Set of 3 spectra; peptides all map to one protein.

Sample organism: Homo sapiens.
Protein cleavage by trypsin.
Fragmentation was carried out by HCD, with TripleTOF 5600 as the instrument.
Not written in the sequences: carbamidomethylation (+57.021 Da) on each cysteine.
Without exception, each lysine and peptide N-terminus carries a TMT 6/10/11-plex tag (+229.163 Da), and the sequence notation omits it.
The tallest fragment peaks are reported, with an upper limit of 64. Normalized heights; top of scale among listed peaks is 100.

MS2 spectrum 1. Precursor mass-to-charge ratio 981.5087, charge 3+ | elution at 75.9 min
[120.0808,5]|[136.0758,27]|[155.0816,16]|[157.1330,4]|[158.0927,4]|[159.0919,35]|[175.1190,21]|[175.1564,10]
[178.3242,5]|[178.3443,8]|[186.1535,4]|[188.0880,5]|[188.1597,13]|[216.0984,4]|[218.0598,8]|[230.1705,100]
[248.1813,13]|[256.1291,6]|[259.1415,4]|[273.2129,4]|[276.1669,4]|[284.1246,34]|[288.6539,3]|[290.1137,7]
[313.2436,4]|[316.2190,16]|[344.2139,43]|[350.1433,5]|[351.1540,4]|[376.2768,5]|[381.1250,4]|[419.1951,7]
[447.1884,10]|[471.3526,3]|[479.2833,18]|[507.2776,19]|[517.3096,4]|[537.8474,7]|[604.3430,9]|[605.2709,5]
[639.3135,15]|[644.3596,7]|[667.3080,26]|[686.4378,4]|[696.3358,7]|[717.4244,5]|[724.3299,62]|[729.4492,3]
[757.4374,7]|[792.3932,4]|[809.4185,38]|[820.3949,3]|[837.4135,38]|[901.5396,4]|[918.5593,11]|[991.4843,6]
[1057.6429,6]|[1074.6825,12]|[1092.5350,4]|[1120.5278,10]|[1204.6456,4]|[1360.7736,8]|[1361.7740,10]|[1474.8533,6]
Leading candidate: NYCGLPGEYWLGNDKISQLTR
Certainty: 90%
Lower-ranked matches: none close
Fragment matches:
136.0758 → Y immonium
155.0816 → internal-PG
158.0927 → y1-NH3
159.0919 → W immonium
175.1190 → y1
216.0984 → internal-SQ
218.0598 → internal-CG
230.1705 → intact tag
259.1415 → y2-NH3
276.1669 → y2
284.1246 → internal-PGE
316.2190 → a1
344.2139 → b1
381.1250 → internal-YCG
447.1884 → internal-PGEY
471.3526 → internal-KI
479.2833 → a2
507.2776 → b2
517.3096 → y4
537.8474 → y7++
604.3430 → y5
639.3135 → a3
644.3596 → internal-GNDK
667.3080 → b3
686.4378 → internal-KISQ
696.3358 → a4
717.4244 → y6
724.3299 → b4
809.4185 → a5
820.3949 → b5-NH3
837.4135 → b5
991.4843 → b7
1074.6825 → y7
1092.5350 → a8
1120.5278 → b8
1360.7736 → y10
1361.7740 → y10 iso1

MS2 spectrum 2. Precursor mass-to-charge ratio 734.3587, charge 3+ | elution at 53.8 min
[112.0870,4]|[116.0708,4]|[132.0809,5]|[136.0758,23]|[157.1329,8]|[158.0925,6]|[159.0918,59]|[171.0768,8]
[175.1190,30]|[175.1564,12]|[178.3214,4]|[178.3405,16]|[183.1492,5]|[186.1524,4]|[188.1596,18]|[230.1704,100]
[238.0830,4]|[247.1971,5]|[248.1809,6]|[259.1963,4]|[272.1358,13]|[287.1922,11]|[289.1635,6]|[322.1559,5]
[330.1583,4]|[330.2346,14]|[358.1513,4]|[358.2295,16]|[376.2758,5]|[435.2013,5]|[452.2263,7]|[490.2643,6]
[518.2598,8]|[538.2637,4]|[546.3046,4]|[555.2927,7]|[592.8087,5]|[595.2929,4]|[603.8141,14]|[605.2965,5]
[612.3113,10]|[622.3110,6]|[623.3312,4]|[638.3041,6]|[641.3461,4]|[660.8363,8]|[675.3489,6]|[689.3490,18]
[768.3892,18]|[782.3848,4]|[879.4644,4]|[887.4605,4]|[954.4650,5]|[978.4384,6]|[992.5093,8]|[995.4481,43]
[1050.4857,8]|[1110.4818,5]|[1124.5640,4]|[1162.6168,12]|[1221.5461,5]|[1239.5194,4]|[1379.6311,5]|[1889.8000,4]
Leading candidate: QCSKEDGGGWWYNR
Certainty: 99%
Lower-ranked matches: none close
Fragment matches:
112.0870 → R-NH3 immonium
136.0758 → Y immonium
158.0925 → y1-NH3
159.0918 → W immonium
175.1190 → y1
230.1704 → intact tag
272.1358 → y2-NH3
289.1635 → y2
330.2346 → a1
358.1513 → internal-GGGW
358.2295 → b1
435.2013 → y3-NH3
452.2263 → y3
490.2643 → a2
518.2598 → b2
546.3046 → b5++
595.2929 → b6-NH3++
603.8141 → b6++
605.2965 → b3
638.3041 → y4
660.8363 → b8++
689.3490 → b9++
782.3848 → b10++
995.4481 → y8
1110.4818 → y9
1239.5194 → y10

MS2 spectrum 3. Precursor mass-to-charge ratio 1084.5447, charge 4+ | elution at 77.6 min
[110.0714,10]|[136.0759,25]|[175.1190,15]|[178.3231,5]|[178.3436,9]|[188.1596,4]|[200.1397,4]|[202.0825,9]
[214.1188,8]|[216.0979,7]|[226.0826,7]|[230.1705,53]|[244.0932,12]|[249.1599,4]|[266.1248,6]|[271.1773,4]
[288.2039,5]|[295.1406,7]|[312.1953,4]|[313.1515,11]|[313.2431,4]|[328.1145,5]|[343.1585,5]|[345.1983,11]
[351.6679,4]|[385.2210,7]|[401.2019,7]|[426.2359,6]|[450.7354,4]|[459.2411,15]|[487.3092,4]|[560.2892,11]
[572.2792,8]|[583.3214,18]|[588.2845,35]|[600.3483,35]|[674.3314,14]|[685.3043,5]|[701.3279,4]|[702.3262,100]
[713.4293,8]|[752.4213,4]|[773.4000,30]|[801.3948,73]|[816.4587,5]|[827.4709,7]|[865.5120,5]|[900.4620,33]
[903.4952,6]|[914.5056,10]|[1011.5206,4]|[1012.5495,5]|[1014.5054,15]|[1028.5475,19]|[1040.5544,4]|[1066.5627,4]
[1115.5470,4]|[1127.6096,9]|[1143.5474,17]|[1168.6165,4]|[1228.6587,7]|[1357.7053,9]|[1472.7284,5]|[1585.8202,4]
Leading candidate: DNENVVNEYSSELEKHQLYIDETVNSNIPTNLR
Certainty: 90%
Lower-ranked matches: none close
Fragment matches:
110.0714 → H immonium
136.0759 → Y immonium
175.1190 → y1
202.0825 → internal-NS
214.1188 → internal-NV
216.0979 → internal-TN
226.0826 → internal-NE-H2O
230.1705 → intact tag
244.0932 → internal-NE
266.1248 → internal-HQ
271.1773 → y2-NH3
288.2039 → y2
295.1406 → internal-PTN-H2O
313.1515 → internal-PTN
343.1585 → internal-ENV
345.1983 → b1
385.2210 → y3-NH3
426.2359 → internal-NIPT
459.2411 → b2
487.3092 → internal-EK
560.2892 → a3
583.3214 → y5-NH3
588.2845 → b3
600.3483 → y5
674.3314 → a4
685.3043 → b4-NH3
702.3262 → b4
713.4293 → y6
752.4213 → internal-EKHQ
773.4000 → a5
801.3948 → b5
827.4709 → y7
900.4620 → b6
914.5056 → y8
1011.5206 → y9-NH3
1014.5054 → b7
1028.5475 → y9
1115.5470 → a8
1127.6096 → y10
1143.5474 → b8
1228.6587 → y11
1357.7053 → y12
1472.7284 → y13
1585.8202 → y14

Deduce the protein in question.
Fibrinogen beta chain (FGB, P02675).

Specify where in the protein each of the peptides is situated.
DNENVVNEYSSELEKHQLYIDETVNSNIPTNLR (164-196), NYCGLPGEYWLGNDKISQLTR (314-334), QCSKEDGGGWWYNR (423-436).

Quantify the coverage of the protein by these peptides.
Of the 491 residues in the protein, the peptides cover 68, or 14%.